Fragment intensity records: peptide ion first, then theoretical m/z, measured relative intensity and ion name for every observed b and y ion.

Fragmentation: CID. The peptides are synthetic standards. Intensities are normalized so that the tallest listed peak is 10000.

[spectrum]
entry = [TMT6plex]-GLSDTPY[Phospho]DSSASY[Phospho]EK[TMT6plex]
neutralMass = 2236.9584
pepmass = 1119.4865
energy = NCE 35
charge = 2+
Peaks
376.276 = 1300 [y1]
400.276 = 900 [b2]
487.308 = 900 [b3]
505.318 = 800 [y2]
602.335 = 8101 [b4]
703.382 = 3301 [b5]
719.773 = 100 [y9²⁺]
748.348 = 600 [y3]
768.299 = 100 [y10²⁺]
800.435 = 200 [b6]
818.823 = 100 [y11²⁺]
835.380 = 1500 [y4]
876.336 = 100 [y12²⁺]
906.417 = 1000 [y5]
919.852 = 100 [y13²⁺]
976.394 = 200 [y14²⁺]
993.449 = 1100 [y6]
1043.465 = 1100 [b7]
1080.481 = 10000 [y7]
1158.492 = 4199 [b8]
1195.508 = 700 [y8]
1245.524 = 300 [b9]
1332.556 = 100 [b10]
1403.593 = 400 [b11]
1438.538 = 1000 [y9]
1535.591 = 2600 [y10]
1636.638 = 2800 [y11]
1733.655 = 400 [b13]
1751.665 = 200 [y12]
1838.697 = 400 [y13]
1862.697 = 600 [b14]

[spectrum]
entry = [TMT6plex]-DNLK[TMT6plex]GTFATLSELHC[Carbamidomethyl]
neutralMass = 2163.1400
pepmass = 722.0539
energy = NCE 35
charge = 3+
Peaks
316.107 = 1000 [y2]
345.197 = 700 [b1]
379.679 = 100 [y6²⁺]
429.191 = 600 [y3]
430.203 = 400 [y7²⁺]
459.240 = 200 [b2]
465.295 = 300 [b4²⁺]
493.805 = 200 [b5²⁺]
544.329 = 700 [b6²⁺]
558.234 = 200 [y4]
572.324 = 300 [b3]
589.779 = 200 [y10²⁺]
617.863 = 700 [b7²⁺]
645.266 = 600 [y5]
653.382 = 2400 [b8²⁺]
703.906 = 1899 [b9²⁺]
758.350 = 200 [y6]
760.448 = 1600 [b10²⁺]
796.919 = 300 [y12²⁺]
803.964 = 1500 [b11²⁺]
853.461 = 400 [y13²⁺]
859.398 = 3701 [y7]
868.485 = 10000 [b12²⁺]
910.482 = 1200 [y14²⁺]
925.027 = 8999 [b13²⁺]
929.582 = 200 [b4]
930.435 = 300 [y8]
993.557 = 500 [b14²⁺]
1077.503 = 100 [y9]

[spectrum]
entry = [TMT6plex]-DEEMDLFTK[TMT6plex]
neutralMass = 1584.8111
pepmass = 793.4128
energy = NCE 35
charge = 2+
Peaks
345.197 = 1600 [b1]
376.276 = 1400 [y1]
474.240 = 1899 [b2]
477.323 = 2500 [y2]
603.282 = 2500 [b3]
624.392 = 2300 [y3]
734.323 = 1100 [b4]
737.476 = 8799 [y4]
849.350 = 10000 [b5]
852.503 = 1200 [y5]
962.434 = 1899 [b6]
983.543 = 1700 [y6]
1109.502 = 1801 [b7]
1112.586 = 1400 [y7]
1210.550 = 700 [b8]
1241.629 = 1000 [y8]

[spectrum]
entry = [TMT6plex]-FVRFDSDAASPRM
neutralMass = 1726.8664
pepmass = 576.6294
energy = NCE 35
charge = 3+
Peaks
316.663 = 1282 [y6²⁺]
377.239 = 769 [b1]
403.212 = 769 [y3]
417.692 = 256 [y8²⁺]
447.755 = 10000 [b5²⁺]
475.206 = 513 [y9²⁺]
476.307 = 1025 [b2]
490.244 = 1282 [y4]
491.271 = 1794 [b6²⁺]
548.740 = 9229 [y10²⁺]
561.281 = 3845 [y5]
584.303 = 513 [b8²⁺]
619.822 = 1282 [b9²⁺]
626.791 = 513 [y11²⁺]
632.318 = 7437 [y6]
663.338 = 3845 [b10²⁺]
676.325 = 1025 [y12²⁺]
711.864 = 769 [b11²⁺]
747.345 = 769 [y7]
834.377 = 4358 [y8]

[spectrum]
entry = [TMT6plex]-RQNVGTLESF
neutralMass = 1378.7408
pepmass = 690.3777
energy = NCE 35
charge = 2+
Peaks
253.118 = 400 [y2]
382.161 = 100 [y3]
386.271 = 500 [b1]
392.735 = 200 [b5²⁺]
443.259 = 1100 [b6²⁺]
499.801 = 1801 [b7²⁺]
514.330 = 400 [b2]
564.322 = 10000 [b8²⁺]
596.293 = 200 [y5]
607.838 = 6499 [b9²⁺]
628.373 = 600 [b3]
653.314 = 300 [y6]
727.441 = 600 [b4]
784.463 = 400 [b5]
866.425 = 100 [y8]
885.510 = 500 [b6]
998.594 = 700 [b7]
1127.637 = 800 [b8]
1214.669 = 100 [b9]

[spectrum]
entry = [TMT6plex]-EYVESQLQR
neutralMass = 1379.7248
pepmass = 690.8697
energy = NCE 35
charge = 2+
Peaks
303.178 = 400 [y2]
359.213 = 4600 [b1]
380.701 = 100 [y6²⁺]
416.262 = 800 [y3]
522.276 = 5200 [b2]
544.320 = 500 [y4]
621.345 = 5498 [b3]
631.352 = 9399 [y5]
750.387 = 10000 [b4]
760.395 = 3201 [y6]
837.419 = 1500 [b5]
859.463 = 3201 [y7]
965.478 = 4700 [b6]
1022.527 = 5801 [y8]
1078.562 = 3201 [b7]
1206.620 = 2500 [b8]

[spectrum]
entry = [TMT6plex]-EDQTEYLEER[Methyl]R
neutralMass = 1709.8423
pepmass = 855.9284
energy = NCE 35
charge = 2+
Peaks
345.236 = 1801 [y2]
358.706 = 100 [y5²⁺]
359.213 = 1000 [b1]
440.238 = 600 [y6²⁺]
474.278 = 10000 [y3]
602.298 = 1200 [b3]
603.321 = 500 [y4]
619.312 = 4800 [y9²⁺]
676.826 = 4500 [y10²⁺]
703.346 = 900 [b4]
716.405 = 200 [y5]
768.873 = 4700 [b10²⁺]
832.389 = 6699 [b5]
879.468 = 1700 [y6]
995.452 = 1500 [b6]
1108.536 = 1000 [b7]
1109.559 = 800 [y8]
1237.617 = 9502 [y9]
1352.644 = 700 [y10]
1366.621 = 4099 [b9]
1536.738 = 3501 [b10]

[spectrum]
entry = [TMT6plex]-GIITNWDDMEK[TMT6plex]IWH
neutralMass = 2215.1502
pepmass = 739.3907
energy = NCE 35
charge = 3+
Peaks
342.156 = 900 [y2]
400.276 = 500 [b2]
406.753 = 400 [y4²⁺]
455.240 = 300 [y3]
471.274 = 300 [y5²⁺]
513.360 = 1100 [b3]
536.794 = 1300 [y6²⁺]
594.308 = 900 [y7²⁺]
614.407 = 700 [b4]
651.821 = 200 [y8²⁺]
728.450 = 1300 [b5]
801.882 = 200 [y10²⁺]
812.498 = 500 [y4]
852.406 = 800 [y11²⁺]
881.466 = 4900 [b11²⁺]
908.948 = 200 [y12²⁺]
914.530 = 400 [b6]
938.008 = 10000 [b12²⁺]
941.541 = 600 [y5]
965.490 = 300 [y13²⁺]
1029.557 = 1100 [b7]
1031.048 = 6001 [b13²⁺]
1072.581 = 100 [y6]
1144.584 = 900 [b8]
1187.608 = 200 [y7]
1302.635 = 100 [y8]
1404.667 = 200 [b10]

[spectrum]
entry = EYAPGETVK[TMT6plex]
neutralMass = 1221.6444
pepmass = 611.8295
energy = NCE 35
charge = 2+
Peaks
293.113 = 100 [b2]
364.150 = 300 [b3]
376.276 = 1100 [y1]
430.258 = 10000 [y6²⁺]
465.777 = 2200 [y7²⁺]
475.344 = 500 [y2]
518.225 = 200 [b5]
547.308 = 100 [y8²⁺]
576.392 = 1300 [y3]
647.267 = 300 [b6]
705.434 = 100 [y4]
748.315 = 200 [b7]
762.456 = 200 [y5]
847.383 = 300 [b8]
859.509 = 1600 [y6]
930.546 = 200 [y7]

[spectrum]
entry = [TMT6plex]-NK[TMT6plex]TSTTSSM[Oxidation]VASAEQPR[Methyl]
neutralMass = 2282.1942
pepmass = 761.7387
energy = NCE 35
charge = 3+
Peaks
414.246 = 100 [y3]
546.327 = 200 [b6²⁺]
589.843 = 200 [b7²⁺]
614.326 = 100 [y5]
633.359 = 300 [b8²⁺]
697.833 = 300 [y13²⁺]
701.358 = 400 [y6]
706.876 = 500 [b9²⁺]
741.349 = 10000 [y14²⁺]
772.395 = 400 [y7]
791.872 = 300 [y15²⁺]
835.445 = 200 [b12²⁺]
871.463 = 300 [y8]
935.485 = 300 [b14²⁺]
999.514 = 200 [b15²⁺]

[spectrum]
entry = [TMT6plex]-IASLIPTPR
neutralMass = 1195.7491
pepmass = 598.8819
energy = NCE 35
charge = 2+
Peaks
175.119 = 1136 [y1]
272.172 = 1591 [y2]
343.254 = 3865 [b1]
373.219 = 227 [y3]
392.240 = 227 [y7²⁺]
414.291 = 4092 [b2]
470.272 = 2954 [y4]
501.323 = 3865 [b3]
583.356 = 2954 [y5]
614.407 = 4546 [b4]
696.440 = 3865 [y6]
727.492 = 10000 [b5]
783.472 = 5684 [y7]
824.544 = 454 [b6]
854.509 = 6816 [y8]
925.592 = 7500 [b7]
1022.645 = 1818 [b8]

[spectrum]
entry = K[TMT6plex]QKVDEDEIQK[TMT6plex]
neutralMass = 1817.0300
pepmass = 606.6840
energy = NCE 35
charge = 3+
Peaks
376.276 = 7500 [y1]
536.795 = 5835 [b7²⁺]
657.859 = 1666 [b9²⁺]
721.888 = 8335 [b10²⁺]
730.893 = 10000 [y10²⁺]

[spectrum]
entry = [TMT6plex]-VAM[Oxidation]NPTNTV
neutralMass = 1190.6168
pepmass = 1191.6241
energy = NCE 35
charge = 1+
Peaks
400.276 = 1500 [b2]
531.277 = 1700 [y5]
547.311 = 1899 [b3]
645.320 = 1000 [y6]
661.354 = 7998 [b4]
758.407 = 700 [b5]
792.356 = 400 [y7]
859.455 = 2600 [b6]
863.393 = 1300 [y8]
973.497 = 7100 [b7]
1074.545 = 10000 [b8]